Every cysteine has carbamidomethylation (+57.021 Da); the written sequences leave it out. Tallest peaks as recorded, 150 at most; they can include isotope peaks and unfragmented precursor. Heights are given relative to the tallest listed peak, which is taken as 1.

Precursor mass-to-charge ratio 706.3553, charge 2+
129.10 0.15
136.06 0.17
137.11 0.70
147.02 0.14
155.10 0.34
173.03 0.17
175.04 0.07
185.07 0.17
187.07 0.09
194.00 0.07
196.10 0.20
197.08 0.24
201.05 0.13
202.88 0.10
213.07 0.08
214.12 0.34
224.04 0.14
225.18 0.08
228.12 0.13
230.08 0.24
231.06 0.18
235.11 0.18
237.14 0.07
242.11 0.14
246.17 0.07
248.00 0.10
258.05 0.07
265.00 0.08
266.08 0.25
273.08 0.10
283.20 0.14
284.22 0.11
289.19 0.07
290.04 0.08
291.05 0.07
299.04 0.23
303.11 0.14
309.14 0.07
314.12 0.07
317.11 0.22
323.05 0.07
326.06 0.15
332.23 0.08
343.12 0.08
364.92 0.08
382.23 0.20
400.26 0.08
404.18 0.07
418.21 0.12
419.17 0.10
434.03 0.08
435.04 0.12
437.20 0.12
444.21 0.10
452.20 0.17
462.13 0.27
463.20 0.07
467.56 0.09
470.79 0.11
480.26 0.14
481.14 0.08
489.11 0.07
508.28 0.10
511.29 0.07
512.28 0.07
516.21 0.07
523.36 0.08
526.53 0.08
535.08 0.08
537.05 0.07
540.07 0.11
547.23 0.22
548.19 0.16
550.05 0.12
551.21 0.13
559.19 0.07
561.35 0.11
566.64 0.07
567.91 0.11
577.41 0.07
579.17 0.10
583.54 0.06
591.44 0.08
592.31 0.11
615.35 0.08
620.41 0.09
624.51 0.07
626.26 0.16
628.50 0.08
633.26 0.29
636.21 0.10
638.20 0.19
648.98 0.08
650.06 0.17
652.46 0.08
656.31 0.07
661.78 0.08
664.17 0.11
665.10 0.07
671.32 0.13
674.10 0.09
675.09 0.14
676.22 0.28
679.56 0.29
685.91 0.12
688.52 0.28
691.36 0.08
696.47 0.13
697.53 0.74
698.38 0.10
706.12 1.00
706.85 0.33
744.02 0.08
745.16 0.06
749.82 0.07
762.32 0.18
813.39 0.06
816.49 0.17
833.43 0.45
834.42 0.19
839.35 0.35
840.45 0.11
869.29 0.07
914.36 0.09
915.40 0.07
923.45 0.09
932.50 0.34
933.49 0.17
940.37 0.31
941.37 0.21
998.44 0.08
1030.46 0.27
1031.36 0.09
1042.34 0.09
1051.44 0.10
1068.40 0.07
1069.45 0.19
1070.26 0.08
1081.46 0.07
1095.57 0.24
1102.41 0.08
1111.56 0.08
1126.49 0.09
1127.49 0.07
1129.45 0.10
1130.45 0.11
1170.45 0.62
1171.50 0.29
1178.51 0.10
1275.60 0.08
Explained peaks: {"136.06": "imm(Y)", "137.11": "y1-H2O", "155.10": "y1", "173.03": "b2", "230.08": "b3", "283.20": "y2", "299.04": "b4-H2O", "317.11": "b4", "382.23": "y3", "452.20": "a5", "462.13": "b5-H2O", "463.20": "b5-H2O M+1", "511.29": "y4", "579.17": "b6", "626.26": "y5", "697.53": "parent-H2O(2+)", "762.32": "y6", "833.43": "y7", "834.42": "y7 M+1", "932.50": "y8", "933.49": "y8 M+1", "1030.46": "b10", "1031.36": "b10 M+1", "1095.57": "y9", "1129.45": "b11"}
Sequence: DGGSYVAK(+8)DEVQK(+8) (0.99)
PTMs: a heavy SILAC label on K8 and a heavy SILAC label on K13
Calculated mass: 1410.6962 Da
Precursor error: -0.1 ppm
Backbone bonds with an ion: 11 of 12
Protein match: Terminal nucleotidyltransferase 4B (TENT4B, Q8NDF8)
Protein positions: 335-347
Measured neutral mass: 1410.696 Da
Residues whose order the peaks leave open: D1-G2

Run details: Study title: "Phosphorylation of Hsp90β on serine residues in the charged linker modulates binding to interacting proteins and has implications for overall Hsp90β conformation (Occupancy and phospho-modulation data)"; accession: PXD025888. This sample is of Homo sapiens origin. Acquired on Orbitrap Fusion. The fragment scans are low resolution (about ±0.5 m/z).